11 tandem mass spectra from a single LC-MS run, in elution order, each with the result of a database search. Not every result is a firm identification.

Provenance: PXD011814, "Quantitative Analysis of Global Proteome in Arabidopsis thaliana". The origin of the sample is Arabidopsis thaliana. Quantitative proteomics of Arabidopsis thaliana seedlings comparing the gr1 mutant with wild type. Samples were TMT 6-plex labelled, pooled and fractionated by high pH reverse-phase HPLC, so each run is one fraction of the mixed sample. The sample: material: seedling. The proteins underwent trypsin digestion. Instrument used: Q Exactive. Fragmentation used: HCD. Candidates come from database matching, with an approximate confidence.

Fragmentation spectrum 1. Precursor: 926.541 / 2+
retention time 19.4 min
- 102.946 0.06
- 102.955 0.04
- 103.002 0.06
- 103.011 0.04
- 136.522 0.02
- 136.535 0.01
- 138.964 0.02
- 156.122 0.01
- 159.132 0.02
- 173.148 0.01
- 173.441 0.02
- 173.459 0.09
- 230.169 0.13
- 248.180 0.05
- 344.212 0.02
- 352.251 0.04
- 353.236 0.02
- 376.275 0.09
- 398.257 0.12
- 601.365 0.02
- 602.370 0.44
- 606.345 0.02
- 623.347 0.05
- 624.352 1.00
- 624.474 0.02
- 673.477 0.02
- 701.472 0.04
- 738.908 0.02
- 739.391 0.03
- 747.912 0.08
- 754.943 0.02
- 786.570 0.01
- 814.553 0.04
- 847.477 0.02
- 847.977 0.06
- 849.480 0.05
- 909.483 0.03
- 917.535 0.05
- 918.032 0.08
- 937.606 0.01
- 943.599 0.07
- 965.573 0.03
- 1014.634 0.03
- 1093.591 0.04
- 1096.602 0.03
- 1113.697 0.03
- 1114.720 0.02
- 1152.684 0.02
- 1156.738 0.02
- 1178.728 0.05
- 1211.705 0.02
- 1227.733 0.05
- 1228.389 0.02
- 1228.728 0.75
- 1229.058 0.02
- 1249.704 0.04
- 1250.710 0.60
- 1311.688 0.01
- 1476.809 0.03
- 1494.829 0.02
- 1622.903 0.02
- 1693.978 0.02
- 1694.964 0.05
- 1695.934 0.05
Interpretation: [TMT6plex]-NK[TMT6plex]IEAVDPEK[TMT6plex] with a sodium ion in place of a proton (+21.982 Da) (unlocalised) (confidence 0.90)
From protein: MLP-like protein 43 (MLP43, Q9SSK5)
Taxon: Arabidopsis thaliana
Neutral mass: 1851.067 Da
What each peak is: y3 = 624.352, b7 = 1228.728, intact tag = 230.169, y1 = 376.275, parent-NH3 2+ = 918.032, b4 = 943.599, parent-H2O 2+ = 917.535, b3 = 814.553, b2 = 701.472, y6 = 909.483, b6 = 1113.697, b5 = 1014.634, b9 = 1476.809, y3-H2O = 606.345, b7-NH3 = 1211.705, b1 = 344.212, y9 2+ = 754.943, a2 = 673.477, b9 2+ = 738.908, a3 = 786.570

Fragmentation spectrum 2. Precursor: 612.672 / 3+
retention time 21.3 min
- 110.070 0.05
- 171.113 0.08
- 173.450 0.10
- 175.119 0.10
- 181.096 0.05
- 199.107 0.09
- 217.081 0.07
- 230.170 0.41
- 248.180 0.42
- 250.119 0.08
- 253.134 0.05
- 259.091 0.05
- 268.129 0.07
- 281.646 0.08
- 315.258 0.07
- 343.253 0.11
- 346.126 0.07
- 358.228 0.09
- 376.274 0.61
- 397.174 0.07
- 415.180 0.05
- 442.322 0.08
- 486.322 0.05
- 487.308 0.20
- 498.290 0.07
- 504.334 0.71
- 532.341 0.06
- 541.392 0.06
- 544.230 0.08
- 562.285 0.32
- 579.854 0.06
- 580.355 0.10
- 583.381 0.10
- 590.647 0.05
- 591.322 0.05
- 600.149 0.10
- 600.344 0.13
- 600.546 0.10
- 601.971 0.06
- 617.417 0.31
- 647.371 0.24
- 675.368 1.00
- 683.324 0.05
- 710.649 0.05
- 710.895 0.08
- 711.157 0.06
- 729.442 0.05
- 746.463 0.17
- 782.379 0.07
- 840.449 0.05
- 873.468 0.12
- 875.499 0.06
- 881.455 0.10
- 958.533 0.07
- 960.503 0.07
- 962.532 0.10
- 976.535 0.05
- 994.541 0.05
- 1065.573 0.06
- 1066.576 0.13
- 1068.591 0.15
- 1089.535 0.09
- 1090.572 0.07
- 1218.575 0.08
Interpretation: [TMT6plex]-QM[Oxidation]GLPTSEELQK[TMT6plex] with an M+1 precursor (confidence 0.99)
Explained intensity: 61%
Bonds covered: 9 of 11
Neutral mass: 1834.994 Da (M+1 peak)
What each peak is: b4 = 675.368, y2 = 504.334, y1 = 376.274, intact tag = 230.170, b3 = 562.285, y3 = 617.417, a4 = 647.371, y2-NH3 = 487.308, y4 = 746.463, b6 = 873.468, y6 = 962.532, b8 = 1089.535, b1 = 358.228, int. PT = 199.107, b9 = 1218.575, int. GL = 171.113, b3-CH4SO = 498.290, int. SE = 217.081, int. SEE = 346.126, b7 = 960.503, y5 = 875.499, int. PTSE = 415.180, y2-H2O = 486.322, int. PT-H2O = 181.096, int. EE = 259.091

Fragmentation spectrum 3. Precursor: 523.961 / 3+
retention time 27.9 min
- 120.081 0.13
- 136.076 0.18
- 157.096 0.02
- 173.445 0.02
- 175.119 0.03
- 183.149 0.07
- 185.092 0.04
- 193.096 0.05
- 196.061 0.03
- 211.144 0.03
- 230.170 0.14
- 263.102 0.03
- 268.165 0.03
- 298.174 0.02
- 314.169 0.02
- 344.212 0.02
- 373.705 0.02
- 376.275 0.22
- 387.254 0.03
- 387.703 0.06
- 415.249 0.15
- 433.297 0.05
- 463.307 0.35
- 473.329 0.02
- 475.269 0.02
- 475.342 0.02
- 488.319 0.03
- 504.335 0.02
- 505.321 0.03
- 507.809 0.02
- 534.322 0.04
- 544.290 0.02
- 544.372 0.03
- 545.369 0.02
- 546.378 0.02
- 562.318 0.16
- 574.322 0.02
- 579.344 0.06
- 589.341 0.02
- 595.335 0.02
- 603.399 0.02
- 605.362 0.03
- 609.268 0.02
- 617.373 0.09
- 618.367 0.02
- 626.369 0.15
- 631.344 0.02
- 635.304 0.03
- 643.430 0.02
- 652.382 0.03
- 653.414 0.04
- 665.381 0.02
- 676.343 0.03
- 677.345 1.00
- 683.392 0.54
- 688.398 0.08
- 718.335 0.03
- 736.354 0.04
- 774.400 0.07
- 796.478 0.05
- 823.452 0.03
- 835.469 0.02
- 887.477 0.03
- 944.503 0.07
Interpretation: [TMT6plex]-GGAFDPLGYSK[TMT6plex] (confidence 0.99)
Explained intensity: 73%
Bonds covered: 9 of 10
From protein: Chlorophyll a-b binding protein 6, chloroplastic (LHCA1, Q01667)
Taxon: Arabidopsis thaliana
Neutral mass: 1568.861 Da
What each peak is: b5 = 677.345, y4 = 683.392, y2 = 463.307, y1 = 376.275, imm Y = 136.076, b4 = 562.318, y3 = 626.369, b3 = 415.249, intact tag = 230.170, imm F = 120.081, int. PL-CO = 183.149, b8 = 944.503, b6 = 774.400, y5 = 796.478, a4 = 534.322, a3 = 387.254, b7 = 887.477, int. PLG = 268.165, int. FD = 263.102, int. PL = 211.144, y4-H2O = 665.381, b2 = 344.212

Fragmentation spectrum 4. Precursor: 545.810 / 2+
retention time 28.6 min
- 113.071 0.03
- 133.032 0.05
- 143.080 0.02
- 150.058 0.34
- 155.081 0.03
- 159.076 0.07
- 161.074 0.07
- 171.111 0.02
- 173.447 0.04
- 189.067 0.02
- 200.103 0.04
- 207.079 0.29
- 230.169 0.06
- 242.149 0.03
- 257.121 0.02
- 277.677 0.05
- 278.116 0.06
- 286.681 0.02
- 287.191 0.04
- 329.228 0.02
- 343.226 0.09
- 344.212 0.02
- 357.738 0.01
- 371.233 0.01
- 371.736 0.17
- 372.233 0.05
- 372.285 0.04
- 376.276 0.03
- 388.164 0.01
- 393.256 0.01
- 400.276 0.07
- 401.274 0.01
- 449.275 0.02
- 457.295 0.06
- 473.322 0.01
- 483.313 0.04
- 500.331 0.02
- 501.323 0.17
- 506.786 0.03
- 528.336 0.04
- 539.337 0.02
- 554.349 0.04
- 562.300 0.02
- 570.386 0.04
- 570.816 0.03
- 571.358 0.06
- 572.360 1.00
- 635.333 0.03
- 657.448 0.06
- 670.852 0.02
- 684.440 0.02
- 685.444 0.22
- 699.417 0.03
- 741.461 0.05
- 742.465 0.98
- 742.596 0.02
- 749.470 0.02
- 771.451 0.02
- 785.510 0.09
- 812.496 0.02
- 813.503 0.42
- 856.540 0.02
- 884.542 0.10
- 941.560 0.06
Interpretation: [TMT6plex]-GITAIGAAGM (confidence 0.99)
Explained intensity: 75%
Bonds covered: 9 of 9
Neutral mass: 1089.605 Da
What each peak is: b4 = 572.360, b6 = 742.465, b7 = 813.503, y1 = 150.058, y2 = 207.079, b5 = 685.444, b3 = 501.323, b8 = 884.542, a7 = 785.510, b2 = 400.276, a5 = 657.448, b9 = 941.560, y3 = 278.116, intact tag = 230.169, b4-H2O = 554.349, b1 = 287.191, a2 = 372.285, int. GAA = 200.103, b3-H2O = 483.313, int. AIG = 242.149, int. IG = 171.111, a8 = 856.540, int. AA = 143.080

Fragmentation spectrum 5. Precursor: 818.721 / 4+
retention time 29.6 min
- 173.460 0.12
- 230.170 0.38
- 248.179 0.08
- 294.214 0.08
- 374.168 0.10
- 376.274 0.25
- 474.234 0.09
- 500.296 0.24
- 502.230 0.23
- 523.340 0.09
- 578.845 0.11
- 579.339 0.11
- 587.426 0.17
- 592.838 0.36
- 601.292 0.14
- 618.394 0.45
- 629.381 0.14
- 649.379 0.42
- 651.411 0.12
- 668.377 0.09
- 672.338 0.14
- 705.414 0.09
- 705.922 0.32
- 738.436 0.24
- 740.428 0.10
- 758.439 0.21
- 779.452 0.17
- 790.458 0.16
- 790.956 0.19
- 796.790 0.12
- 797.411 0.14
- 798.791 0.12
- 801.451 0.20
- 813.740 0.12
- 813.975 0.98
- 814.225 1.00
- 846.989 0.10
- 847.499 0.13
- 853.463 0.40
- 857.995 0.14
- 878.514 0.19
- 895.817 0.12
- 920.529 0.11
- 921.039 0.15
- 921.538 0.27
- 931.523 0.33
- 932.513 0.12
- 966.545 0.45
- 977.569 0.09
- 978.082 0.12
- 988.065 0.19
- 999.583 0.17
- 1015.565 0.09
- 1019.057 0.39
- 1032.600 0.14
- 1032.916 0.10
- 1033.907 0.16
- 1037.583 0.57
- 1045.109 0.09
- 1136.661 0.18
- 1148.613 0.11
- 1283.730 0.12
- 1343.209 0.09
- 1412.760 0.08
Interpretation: [TMT6plex]-K[TMT6plex]PAEDGQLIFLTAGDK[TMT6plex]PLYEK[TMT6plex] + a sodium ion in place of a proton (+21.982 Da) (site open) (confidence 0.90)
Neutral mass: 3270.855 Da
What each peak is: parent-H2O 4+ = 814.225, y6 2+ = 618.394, b8 2+ = 649.379, b15 2+ = 1019.057, intact tag = 230.170, b7 2+ = 592.838, y12 2+ = 931.523, b9 2+ = 705.922, y1 = 376.274, b5 2+ = 500.296, y16 3+ = 758.439, y10 2+ = 801.451, y5 = 878.514, y13 2+ = 988.065, b10 2+ = 779.452, b1 = 587.426, b5 = 999.583, y11 2+ = 857.995, y17 3+ = 796.790, y20 3+ = 895.817, b16 3+ = 798.791, y3 = 668.377, y20 2+ = 1343.209, int. D[Cation:Na]K[TMT6plex]PL = 705.414, b1 2+ = 294.214, y8-NH3 = 1412.760

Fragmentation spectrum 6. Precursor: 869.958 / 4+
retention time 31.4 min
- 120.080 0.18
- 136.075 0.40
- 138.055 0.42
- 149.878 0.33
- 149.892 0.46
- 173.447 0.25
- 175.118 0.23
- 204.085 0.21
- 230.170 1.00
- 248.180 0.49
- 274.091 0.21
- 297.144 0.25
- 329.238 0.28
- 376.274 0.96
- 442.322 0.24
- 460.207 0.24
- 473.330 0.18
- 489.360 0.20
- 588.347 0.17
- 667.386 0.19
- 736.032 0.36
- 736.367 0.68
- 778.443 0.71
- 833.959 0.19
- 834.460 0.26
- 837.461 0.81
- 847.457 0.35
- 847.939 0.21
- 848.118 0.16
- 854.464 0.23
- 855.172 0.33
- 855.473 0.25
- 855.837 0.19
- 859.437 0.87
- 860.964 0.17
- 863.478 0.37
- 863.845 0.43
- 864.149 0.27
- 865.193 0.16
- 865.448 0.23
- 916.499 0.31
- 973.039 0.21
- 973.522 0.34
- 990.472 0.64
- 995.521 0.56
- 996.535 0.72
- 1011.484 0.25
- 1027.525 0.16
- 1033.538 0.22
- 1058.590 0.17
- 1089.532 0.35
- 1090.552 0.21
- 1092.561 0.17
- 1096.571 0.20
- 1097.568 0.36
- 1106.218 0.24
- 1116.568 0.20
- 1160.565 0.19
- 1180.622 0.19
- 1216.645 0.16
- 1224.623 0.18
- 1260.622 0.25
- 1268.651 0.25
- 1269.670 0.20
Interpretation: [TMT6plex]-SNVVDDMVASN[Deamidated]GILFEPGEHPDHVVVIK[TMT6plex] (confidence 0.80); another sequence or form (confidence 0.20)
Neutral mass: 3475.803 Da
What each peak is: intact tag = 230.170, y1 = 376.274, b6 = 859.437, y12 2+ = 778.443, b7 = 990.472, b8 = 1089.532, y14 2+ = 916.499, y13-NH3 2+ = 834.460, parent-H2O 4+ = 865.448, y15 2+ = 973.039, y2 = 489.360, b9 = 1160.565, y13-H2O 2+ = 833.959, imm F = 120.080

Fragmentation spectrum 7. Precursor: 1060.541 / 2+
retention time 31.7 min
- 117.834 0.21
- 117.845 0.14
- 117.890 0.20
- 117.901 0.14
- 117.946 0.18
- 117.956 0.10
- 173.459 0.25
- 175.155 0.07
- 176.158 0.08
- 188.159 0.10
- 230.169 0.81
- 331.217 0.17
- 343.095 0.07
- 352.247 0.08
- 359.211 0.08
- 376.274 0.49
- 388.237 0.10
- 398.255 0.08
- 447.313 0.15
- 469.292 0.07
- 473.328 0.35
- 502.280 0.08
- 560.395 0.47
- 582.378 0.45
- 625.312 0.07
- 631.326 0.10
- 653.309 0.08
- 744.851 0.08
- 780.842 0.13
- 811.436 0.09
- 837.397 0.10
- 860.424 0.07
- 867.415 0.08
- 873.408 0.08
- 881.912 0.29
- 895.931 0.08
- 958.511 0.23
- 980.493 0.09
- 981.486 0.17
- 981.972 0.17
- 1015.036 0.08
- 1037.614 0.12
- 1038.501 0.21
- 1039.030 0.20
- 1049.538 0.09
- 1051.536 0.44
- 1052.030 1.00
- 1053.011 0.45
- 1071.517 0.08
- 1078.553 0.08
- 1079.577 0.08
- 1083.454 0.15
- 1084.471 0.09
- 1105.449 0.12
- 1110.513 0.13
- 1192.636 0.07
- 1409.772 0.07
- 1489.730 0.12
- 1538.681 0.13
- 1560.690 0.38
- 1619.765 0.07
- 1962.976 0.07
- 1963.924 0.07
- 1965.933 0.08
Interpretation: [TMT6plex]-TGNEC[Carbamidomethyl]YELLNDLAK[TMT6plex] plus a sodium ion in place of a proton (+21.982 Da), site not determined (confidence 0.90)
Neutral mass: 2119.067 Da
What each peak is: parent-NH3 2+ = 1052.030, intact tag = 230.169, y1 = 376.274, y3 = 560.395, parent-H2O 2+ = 1051.536, b11 = 1560.690, b1 = 331.217, y2 = 447.313, b7 = 1083.454, y10 = 1489.730, y7 = 1037.614, b4 = 631.326, b2 = 388.237, y5 = 811.436, b3 = 502.280

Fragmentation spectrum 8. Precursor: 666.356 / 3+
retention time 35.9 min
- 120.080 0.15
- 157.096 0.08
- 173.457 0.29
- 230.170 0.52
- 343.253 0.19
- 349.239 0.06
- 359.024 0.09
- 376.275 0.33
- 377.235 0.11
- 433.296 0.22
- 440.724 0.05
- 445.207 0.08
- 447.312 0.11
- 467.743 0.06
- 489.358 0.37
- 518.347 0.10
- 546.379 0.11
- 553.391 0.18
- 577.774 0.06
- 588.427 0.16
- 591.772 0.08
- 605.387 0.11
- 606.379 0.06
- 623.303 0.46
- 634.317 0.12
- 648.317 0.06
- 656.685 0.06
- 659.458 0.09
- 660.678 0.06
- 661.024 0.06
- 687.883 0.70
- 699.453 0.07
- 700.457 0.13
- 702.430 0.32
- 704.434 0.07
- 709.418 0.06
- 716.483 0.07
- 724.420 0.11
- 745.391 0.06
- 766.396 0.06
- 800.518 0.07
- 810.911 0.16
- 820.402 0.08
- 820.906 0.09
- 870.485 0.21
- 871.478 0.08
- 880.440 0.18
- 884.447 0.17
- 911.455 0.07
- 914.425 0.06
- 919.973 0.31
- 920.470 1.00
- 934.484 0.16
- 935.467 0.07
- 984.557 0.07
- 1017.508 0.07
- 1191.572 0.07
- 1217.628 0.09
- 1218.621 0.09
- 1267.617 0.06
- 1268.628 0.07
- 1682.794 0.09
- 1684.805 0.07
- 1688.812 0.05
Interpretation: no reliable match
Neutral mass: 1996.046 Da

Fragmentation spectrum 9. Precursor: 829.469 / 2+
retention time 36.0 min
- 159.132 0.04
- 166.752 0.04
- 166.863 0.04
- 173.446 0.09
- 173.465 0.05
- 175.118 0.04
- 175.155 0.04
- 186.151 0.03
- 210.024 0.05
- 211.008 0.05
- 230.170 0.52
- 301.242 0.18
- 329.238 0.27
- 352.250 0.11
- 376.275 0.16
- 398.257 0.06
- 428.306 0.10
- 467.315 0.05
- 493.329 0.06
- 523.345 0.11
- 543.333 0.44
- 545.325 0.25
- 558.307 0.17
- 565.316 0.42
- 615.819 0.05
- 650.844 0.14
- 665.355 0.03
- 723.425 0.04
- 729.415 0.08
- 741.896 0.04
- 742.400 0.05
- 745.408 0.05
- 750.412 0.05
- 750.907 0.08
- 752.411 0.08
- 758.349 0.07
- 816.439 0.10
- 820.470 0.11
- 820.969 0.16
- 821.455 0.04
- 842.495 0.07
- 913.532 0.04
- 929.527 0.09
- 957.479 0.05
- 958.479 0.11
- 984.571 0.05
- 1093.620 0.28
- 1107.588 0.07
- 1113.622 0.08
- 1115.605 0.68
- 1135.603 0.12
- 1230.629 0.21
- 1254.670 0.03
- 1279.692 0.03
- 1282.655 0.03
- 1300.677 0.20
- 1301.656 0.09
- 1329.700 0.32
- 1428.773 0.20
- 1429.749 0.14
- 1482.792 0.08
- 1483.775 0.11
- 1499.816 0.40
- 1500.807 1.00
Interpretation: [TMT6plex]-VVDWLAAEFK[TMT6plex], carrying a sodium ion in place of a proton (+21.982 Da) at an undetermined site (confidence 0.90)
Neutral mass: 1656.923 Da
What each peak is: y7 = 1115.605, intact tag = 230.170, b3 = 543.333, y9 = 1329.700, b1 = 329.238, y8 = 1230.629, a1 = 301.242, y7 2+ = 558.307, y1 = 376.275, parent-H2O 2+ M+1 = 820.969, b8 = 1135.603, parent-H2O 2+ = 820.470, y2 = 523.345, b2 = 428.306, y5 = 816.439, y6 = 929.527, b4 = 729.415, b5 = 842.495, y8 2+ = 615.819, y4 = 745.408, b7 = 984.571, b6 = 913.532, y9 2+ = 665.355, a9 = 1254.670, b9 = 1282.655

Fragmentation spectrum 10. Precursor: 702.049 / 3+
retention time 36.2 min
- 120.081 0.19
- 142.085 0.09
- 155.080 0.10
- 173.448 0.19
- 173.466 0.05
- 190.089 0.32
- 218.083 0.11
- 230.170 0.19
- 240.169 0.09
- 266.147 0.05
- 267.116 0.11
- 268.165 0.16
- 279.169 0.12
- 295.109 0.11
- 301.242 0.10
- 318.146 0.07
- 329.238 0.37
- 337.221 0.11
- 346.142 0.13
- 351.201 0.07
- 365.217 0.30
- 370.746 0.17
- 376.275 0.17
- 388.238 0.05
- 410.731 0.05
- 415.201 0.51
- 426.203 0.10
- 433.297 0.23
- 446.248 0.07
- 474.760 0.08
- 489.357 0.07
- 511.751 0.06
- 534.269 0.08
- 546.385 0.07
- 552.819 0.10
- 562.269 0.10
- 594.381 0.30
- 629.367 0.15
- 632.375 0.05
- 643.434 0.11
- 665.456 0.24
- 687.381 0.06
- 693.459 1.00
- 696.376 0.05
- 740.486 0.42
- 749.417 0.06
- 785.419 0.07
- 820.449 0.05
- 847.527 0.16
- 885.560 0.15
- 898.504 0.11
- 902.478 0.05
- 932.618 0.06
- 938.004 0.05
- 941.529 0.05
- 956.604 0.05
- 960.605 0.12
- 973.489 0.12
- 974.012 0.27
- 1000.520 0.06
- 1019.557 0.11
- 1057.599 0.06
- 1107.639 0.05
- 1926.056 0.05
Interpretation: no peptide assigned
Neutral mass: 2103.125 Da

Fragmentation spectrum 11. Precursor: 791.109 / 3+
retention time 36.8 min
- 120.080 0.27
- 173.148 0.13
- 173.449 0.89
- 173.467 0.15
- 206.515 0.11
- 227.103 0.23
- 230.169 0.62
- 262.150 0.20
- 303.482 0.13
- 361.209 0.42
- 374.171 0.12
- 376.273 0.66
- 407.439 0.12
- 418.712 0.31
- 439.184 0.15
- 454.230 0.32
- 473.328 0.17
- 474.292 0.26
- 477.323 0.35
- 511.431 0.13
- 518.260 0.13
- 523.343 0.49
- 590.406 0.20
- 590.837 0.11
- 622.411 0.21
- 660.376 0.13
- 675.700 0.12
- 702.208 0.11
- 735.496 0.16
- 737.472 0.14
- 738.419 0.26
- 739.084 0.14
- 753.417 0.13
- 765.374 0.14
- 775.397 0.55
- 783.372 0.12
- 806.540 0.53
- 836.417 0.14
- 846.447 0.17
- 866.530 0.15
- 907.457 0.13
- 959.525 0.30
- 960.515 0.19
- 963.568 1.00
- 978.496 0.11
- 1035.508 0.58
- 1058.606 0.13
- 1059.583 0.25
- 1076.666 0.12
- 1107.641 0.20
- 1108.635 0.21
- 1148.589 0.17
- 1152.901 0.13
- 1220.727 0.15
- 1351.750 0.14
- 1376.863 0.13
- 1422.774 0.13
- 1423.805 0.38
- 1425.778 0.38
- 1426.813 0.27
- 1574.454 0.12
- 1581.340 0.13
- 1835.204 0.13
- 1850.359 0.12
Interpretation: [TMT6plex]-W[Dioxidation]AM[Oxidation]LGAAGIFIPEFLTK[TMT6plex] (confidence 0.85); another sequence or form (confidence 0.15)
Explained intensity: 31%
Bonds covered: 12 of 16
Neutral mass: 2370.305 Da
What each peak is: y6 = 963.568, y1 = 376.273, intact tag = 230.169, b8 = 1035.508, y2 = 477.323, imm F = 120.080, y3 = 590.406, b9 = 1148.589, y5 = 866.530, y4 = 737.472, b5 = 836.417, b6 = 907.457, int. PEF = 374.171, y7 = 1076.666, b7 = 978.496